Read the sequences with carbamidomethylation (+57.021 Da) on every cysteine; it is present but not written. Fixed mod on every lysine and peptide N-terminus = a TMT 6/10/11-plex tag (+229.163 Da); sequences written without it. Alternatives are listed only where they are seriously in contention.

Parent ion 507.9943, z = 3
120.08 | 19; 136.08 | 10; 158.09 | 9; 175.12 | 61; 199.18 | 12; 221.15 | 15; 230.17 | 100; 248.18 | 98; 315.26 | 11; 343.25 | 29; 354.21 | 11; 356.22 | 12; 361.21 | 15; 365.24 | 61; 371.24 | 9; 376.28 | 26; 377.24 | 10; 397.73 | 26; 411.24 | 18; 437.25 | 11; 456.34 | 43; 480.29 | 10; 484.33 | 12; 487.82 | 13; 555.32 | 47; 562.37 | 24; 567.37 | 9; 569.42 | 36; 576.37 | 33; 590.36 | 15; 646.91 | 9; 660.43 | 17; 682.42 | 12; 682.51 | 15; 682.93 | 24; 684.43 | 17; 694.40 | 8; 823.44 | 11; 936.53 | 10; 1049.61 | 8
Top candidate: LLLLERPSPVR, probability 99%
Calculated mass: 1520.9605 Da; Matched intensity: 52%; Backbone bonds with an ion: 8 of 10; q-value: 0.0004; From protein: RNA-binding protein 15 (Rbm15, M0R3Z8); Residues: 694-704
Assignments:
120.08 | 19 (?); 136.08 | 10 (?); 158.09 | 9 (y1-NH3); 175.12 | 61 (y1); 199.18 | 12 (?); 221.15 | 15 (?); 230.17 | 100 (cleaved tag); 248.18 | 98 (?); 315.26 | 11 (a1); 343.25 | 29 (b1); 354.21 | 11 (y3-NH3); 356.22 | 12 (y6^2); 361.21 | 15 (?); 365.24 | 61 (?); 371.24 | 9 (y3); 376.28 | 26 (?); 377.24 | 10 (?); 397.73 | 26 (?); 411.24 | 18 (?); 437.25 | 11 (?); 456.34 | 43 (b2); 480.29 | 10 (?); 484.33 | 12 (b6^2); 487.82 | 13 (?); 555.32 | 47 (y5); 562.37 | 24 (?); 567.37 | 9 (b8-H2O^2); 569.42 | 36 (b3); 576.37 | 33 (b8^2); 590.36 | 15 (y10^2); 646.91 | 9 (?); 660.43 | 17 (?); 682.42 | 12 (?); 682.51 | 15 (b4); 682.93 | 24 (?); 684.43 | 17 (?); 694.40 | 8 (y6-NH3); 823.44 | 11 (y7-NH3); 936.53 | 10 (y8-NH3); 1049.61 | 8 (y9-NH3)

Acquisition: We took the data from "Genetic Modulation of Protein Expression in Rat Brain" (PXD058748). The sample under study is from Rattus norvegicus. Sample conditions: material: whole brain. Proteins were digested with trypsin. Instrument used: Orbitrap Fusion. Fragmentation used: HCD.